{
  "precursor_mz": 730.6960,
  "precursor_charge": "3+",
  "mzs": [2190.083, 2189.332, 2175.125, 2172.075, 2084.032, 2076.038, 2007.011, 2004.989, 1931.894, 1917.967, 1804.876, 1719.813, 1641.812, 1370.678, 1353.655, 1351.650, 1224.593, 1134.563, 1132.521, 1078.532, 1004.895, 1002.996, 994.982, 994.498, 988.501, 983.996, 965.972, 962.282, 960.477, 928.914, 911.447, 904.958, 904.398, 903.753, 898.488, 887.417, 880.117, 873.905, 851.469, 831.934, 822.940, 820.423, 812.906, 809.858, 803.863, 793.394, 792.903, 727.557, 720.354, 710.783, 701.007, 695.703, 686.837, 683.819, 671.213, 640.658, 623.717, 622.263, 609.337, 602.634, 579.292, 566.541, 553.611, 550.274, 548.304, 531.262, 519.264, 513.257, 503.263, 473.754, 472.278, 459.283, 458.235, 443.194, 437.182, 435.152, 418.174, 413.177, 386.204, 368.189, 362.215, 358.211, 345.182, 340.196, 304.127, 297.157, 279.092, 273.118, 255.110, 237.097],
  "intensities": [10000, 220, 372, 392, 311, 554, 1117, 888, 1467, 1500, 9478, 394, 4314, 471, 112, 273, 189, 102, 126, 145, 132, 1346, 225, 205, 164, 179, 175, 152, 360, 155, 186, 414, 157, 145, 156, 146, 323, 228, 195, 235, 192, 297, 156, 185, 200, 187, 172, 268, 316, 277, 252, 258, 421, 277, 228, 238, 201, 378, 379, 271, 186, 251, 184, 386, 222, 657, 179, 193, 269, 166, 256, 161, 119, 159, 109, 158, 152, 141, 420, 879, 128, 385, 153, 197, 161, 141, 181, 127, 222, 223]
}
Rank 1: GGASIYGK[hydroxyisobutyryl]QFEDELHPDLK
Estimated confidence: fairly confident, 90%
Chemical formula: C98H148N24O33
Theoretical neutral mass: 2189.0641 Da
Precursor error: +1.0 ppm
Matched intensity: 67%
Cleavages seen: 11 of 18
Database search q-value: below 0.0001
Source protein: Peptidyl-prolyl cis-trans isomerase-like 1 (Ppil1, Q9D0W5)
Position in protein: 73-91
Stretches of unproven order: Q9-E11, E13-L14, P16-K19
Peak identities: 255.110: b(4)-H2O, 273.118: b(4), 358.211: a(5), 368.189: b(5)-H2O, 386.204: b(5), 472.278: y(4), 531.262: b(6)-H2O, 609.337: y(5), 792.903: y(12)^2+, 812.906: y(13)-NH3^2+, 820.423: b(8), 851.469: y(7), 994.498: y(16)-NH3^2+, 1002.996: y(16)^2+, 1078.532: b(10)-NH3, 1224.593: b(11), 1353.655: y(11)-NH3, 1370.678: y(11), 1641.812: y(13), 1804.876: y(14), 1917.967: y(15), 2004.989: y(16), 2076.038: y(17), 2190.083: parent

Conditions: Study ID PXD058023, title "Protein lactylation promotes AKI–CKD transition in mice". Species of origin: Mus musculus. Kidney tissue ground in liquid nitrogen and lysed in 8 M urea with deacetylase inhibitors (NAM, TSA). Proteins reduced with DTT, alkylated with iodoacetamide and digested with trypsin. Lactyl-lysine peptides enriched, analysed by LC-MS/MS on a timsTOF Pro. Recorded for this sample: material: kidney. Digest: trypsin. Source instrument: timsTOF Pro. Charge deconvolution was applied to those fragments whose charge was readable.